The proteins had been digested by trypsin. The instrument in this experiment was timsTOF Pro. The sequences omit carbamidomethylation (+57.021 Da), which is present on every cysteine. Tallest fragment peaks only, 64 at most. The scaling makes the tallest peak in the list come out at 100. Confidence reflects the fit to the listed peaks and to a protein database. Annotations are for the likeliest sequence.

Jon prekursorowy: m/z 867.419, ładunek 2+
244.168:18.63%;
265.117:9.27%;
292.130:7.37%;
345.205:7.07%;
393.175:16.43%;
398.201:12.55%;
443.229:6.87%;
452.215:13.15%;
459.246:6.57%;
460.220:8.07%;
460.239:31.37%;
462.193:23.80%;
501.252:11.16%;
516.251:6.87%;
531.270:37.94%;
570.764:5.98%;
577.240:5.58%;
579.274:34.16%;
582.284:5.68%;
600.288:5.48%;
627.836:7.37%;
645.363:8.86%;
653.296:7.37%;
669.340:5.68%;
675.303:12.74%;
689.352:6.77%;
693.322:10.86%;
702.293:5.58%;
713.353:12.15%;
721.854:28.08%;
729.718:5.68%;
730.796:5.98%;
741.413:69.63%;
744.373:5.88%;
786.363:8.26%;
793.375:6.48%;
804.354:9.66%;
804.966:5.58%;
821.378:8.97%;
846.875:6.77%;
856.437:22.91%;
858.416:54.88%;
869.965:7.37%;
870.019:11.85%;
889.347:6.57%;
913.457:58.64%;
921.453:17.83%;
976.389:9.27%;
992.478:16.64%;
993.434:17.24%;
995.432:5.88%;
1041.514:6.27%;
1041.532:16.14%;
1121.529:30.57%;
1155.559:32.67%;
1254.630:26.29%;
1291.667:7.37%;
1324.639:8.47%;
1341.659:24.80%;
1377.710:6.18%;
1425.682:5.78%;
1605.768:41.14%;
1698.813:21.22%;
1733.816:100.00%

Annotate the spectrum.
{"244.168": "y2 +PK", "460.239": "y4 +N[+0.9840]T", "531.270": "y5 +A", "741.413": "y7 +PL", "856.437": "y8 +D", "913.457": "y9 +G", "1041.514": "y10 +Q", "1155.559": "y11 +N", "1254.630": "y12 +V", "1341.659": "y13 +S", "721.854": "y14²⁺ +T", "1605.768": "y15 +Y", "292.130": "b3 +GAY", "393.175": "b4 +T", "579.274": "b6 +SV", "693.322": "b7 +N", "821.378": "b8 +Q", "993.434": "b10 +GD", "1324.639": "y13-NH3", "1425.682": "y14-NH3", "713.353": "y14-NH3²⁺", "462.193": "b5-H2O", "675.303": "b7-H2O", "804.354": "b8-NH3", "976.389": "b10-NH3", "793.375": "a8", "858.416": "precursor-H2O²⁺", "265.117": "internal YT"}

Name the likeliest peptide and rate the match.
{"GAYTSVNQGDPLAN[+0.9840]TPK": "98%"}